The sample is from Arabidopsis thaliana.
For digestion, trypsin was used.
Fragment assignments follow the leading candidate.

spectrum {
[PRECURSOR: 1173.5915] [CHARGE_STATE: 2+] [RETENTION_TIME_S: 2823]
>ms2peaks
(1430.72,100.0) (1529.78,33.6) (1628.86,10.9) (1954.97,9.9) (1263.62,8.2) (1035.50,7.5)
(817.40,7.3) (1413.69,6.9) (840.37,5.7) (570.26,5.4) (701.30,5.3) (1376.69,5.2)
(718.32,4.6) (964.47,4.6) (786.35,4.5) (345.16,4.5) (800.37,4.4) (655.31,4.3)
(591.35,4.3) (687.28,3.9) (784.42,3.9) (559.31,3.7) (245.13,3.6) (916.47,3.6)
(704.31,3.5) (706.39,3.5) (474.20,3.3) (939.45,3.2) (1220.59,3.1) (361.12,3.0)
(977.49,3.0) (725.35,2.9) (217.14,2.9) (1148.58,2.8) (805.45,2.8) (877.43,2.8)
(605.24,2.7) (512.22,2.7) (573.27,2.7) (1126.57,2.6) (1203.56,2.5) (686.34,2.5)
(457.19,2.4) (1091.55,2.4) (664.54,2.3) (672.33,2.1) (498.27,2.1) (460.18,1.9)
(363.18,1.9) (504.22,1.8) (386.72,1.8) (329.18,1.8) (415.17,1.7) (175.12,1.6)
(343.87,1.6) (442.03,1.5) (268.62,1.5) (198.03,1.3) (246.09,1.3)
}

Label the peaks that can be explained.
591.35 y5, 706.39 y6 +D, 805.45 y7 +V, 977.49 y9 +GD, 1091.55 y10 +N, 1220.59 y11 +E, 1430.72 y13 +PL, 1529.78 y14 +V, 1628.86 y15 +V, 245.13 b2 +IM, 718.32 b6, 817.40 b7 +V, 916.47 b8 +V, 1203.56 y11-NH3, 1413.69 y13-NH3, 570.26 b5-NH3, 701.30 b6-NH3, 800.37 b7-NH3, 217.14 a2, 345.16 internal NMV, 361.12 internal DNM, 460.18 internal DNMV, 474.20 internal MLDN

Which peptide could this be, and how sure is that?
IMLDNMVVPLENGDVDVTMLK, 99%

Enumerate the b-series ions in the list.
b2, b6, b7 and b8.

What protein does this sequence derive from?
Nicotinate-nucleotide pyrophosphorylase [carboxylating], chloroplastic (QPT, Q9ZU32), residues 261 to 281; it is shared, with other genes numbering 1.

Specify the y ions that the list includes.
y5, y6, y7, y9, y10, y11, y13, y14 and y15.

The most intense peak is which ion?
The ion y13 accounts for m/z 1430.72: the last 13 residues (PLENGDVDVTMLK), charge 1+.